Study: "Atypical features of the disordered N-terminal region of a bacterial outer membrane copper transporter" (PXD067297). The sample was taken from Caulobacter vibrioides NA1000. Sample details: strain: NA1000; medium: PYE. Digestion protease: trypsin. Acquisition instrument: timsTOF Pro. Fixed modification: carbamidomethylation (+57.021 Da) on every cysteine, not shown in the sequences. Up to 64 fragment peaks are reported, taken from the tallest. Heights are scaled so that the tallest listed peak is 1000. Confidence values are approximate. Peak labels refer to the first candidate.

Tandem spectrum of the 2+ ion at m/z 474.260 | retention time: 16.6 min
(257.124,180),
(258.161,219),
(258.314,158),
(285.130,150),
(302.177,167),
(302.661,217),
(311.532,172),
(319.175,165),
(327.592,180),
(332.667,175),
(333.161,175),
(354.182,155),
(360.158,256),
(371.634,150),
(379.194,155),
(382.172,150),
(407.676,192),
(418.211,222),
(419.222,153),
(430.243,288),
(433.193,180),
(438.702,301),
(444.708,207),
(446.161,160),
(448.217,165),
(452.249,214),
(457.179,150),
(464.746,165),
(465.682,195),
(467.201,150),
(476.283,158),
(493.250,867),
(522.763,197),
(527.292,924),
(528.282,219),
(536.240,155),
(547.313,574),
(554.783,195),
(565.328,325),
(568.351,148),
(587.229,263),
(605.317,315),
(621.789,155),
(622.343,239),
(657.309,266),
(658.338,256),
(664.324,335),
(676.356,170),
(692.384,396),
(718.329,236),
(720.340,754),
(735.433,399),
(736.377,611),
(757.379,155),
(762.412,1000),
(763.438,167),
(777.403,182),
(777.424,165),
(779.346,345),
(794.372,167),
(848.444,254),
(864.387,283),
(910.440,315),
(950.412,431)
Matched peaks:
- 476.283: y4
- 547.313: y5
- 676.356: y6
- 777.403: y7
Hits:
* AVTEATLSR (prob. 90%)
Chemical formula: C39H70N12O15 | Cleavages seen: 4 of 8 | Species: Caulobacter vibrioides | Observed mass: 946.505 Da | Residues whose order the peaks leave open: A1-V2, T6-R9